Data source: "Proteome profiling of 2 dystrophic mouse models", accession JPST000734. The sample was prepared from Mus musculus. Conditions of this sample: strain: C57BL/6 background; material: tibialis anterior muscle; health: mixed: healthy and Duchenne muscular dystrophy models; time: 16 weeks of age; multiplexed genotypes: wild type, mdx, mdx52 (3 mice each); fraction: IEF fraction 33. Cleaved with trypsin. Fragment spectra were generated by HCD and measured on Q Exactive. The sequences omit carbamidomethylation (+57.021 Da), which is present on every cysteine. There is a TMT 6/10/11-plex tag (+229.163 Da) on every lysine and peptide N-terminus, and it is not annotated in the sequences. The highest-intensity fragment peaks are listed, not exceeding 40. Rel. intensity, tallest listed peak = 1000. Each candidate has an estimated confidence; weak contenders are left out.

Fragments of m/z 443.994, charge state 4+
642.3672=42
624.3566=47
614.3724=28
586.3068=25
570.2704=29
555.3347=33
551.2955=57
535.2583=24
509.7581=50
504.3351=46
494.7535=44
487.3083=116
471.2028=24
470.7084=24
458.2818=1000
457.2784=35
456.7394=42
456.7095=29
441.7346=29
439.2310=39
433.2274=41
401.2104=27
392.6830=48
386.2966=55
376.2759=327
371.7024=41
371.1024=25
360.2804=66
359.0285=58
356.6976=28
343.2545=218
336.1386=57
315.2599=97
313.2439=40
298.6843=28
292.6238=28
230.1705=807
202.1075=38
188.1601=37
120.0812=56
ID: LDPSIFESLQK with a calcium ion in place of two protons (+37.947 Da) (unlocalised)
Chance of being right: 0.90
Close rivals: none in contention
Protein's organism: Mus musculus | Precursor neutral mass: 1771.947 Da
Peak annotations: 376.2759 y1, 504.3351 y2, 509.7581 y6 2+, 343.2545 b1, 458.2818 b2, 555.3347 b3, 642.3672 b4, 487.3083 y2-NH3, 624.3566 b4-H2O, 315.2599 a1, 614.3724 a4, 120.0812 imm(F), 230.1705 intact tag